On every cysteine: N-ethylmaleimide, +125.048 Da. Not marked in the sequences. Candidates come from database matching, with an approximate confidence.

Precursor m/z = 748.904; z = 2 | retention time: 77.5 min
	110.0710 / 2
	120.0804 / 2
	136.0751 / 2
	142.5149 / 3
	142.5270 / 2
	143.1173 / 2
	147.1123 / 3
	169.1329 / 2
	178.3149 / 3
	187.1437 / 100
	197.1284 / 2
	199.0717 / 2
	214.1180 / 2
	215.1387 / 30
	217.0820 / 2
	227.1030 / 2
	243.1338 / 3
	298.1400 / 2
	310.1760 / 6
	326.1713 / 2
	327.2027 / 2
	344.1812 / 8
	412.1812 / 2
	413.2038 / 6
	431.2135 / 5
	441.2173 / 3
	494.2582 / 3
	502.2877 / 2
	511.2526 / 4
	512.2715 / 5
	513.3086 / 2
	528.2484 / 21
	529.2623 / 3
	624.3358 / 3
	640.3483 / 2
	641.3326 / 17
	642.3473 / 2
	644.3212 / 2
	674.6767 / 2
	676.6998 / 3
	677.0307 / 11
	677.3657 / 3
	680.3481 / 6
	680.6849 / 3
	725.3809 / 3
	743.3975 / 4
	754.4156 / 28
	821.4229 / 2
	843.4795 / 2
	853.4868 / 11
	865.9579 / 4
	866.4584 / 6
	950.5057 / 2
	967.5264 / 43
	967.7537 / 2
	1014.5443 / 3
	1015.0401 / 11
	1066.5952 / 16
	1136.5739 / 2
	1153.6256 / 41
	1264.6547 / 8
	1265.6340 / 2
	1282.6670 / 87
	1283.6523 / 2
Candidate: TIESVNVIISMYK (secure)
PTMs: none; Calculated monoisotopic mass: 1495.7956 Da; Bonds covered: 11 of 12; Measured neutral mass: 1495.793 Da; Stretches of unproven order: T1-I2
Peak labels:
	110.0710 / 2 [?]
	120.0804 / 2 [?]
	136.0751 / 2 [imm. Y]
	142.5149 / 3 [?]
	142.5270 / 2 [?]
	143.1173 / 2 [?]
	147.1123 / 3 [y1]
	169.1329 / 2 [?]
	178.3149 / 3 [?]
	187.1437 / 100 [a2]
	197.1284 / 2 [b2-18]
	199.0717 / 2 [int. ES-18]
	214.1180 / 2 [int. VN]
	215.1387 / 30 [b2]
	217.0820 / 2 [int. ES]
	227.1030 / 2 [?]
	243.1338 / 3 [int. IE]
	298.1400 / 2 [?]
	310.1760 / 6 [y2]
	326.1713 / 2 [b3-18]
	327.2027 / 2 [int. NVI]
	344.1812 / 8 [b3]
	412.1812 / 2 [?]
	413.2038 / 6 [b4-18]
	431.2135 / 5 [b4]
	441.2173 / 3 [y3]
	494.2582 / 3 [?]
	502.2877 / 2 [?]
	511.2526 / 4 [?]
	512.2715 / 5 [b5-18]
	513.3086 / 2 [?]
	528.2484 / 21 [y4]
	529.2623 / 3 [?]
	624.3358 / 3 [?]
	640.3483 / 2 [?]
	641.3326 / 17 [y5]
	642.3473 / 2 [?]
	644.3212 / 2 [b6]
	674.6767 / 2 [?]
	676.6998 / 3 [?]
	677.0307 / 11 [?]
	677.3657 / 3 [?]
	680.3481 / 6 [?]
	680.6849 / 3 [?]
	725.3809 / 3 [b7-18]
	743.3975 / 4 [b7]
	754.4156 / 28 [y6]
	821.4229 / 2 [?]
	843.4795 / 2 [?]
	853.4868 / 11 [y7]
	865.9579 / 4 [?]
	866.4584 / 6 [?]
	950.5057 / 2 [y8-17]
	967.5264 / 43 [y8]
	967.7537 / 2 [?]
	1014.5443 / 3 [?]
	1015.0401 / 11 [?]
	1066.5952 / 16 [y9]
	1136.5739 / 2 [?]
	1153.6256 / 41 [y10]
	1264.6547 / 8 [y11-18]
	1265.6340 / 2 [y11-17]
	1282.6670 / 87 [y11]
	1283.6523 / 2 [?]

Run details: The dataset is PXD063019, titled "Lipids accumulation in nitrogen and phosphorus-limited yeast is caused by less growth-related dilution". The study's record names Yarrowia lipolytica and Rhodotorula toruloides. The sample: strain: IFO0880; material: cells; method: label-free data-dependent acquisition, Orbitrap Fusion Lumos. Protease for the digest: trypsin. The peptide ions were fragmented by HCD.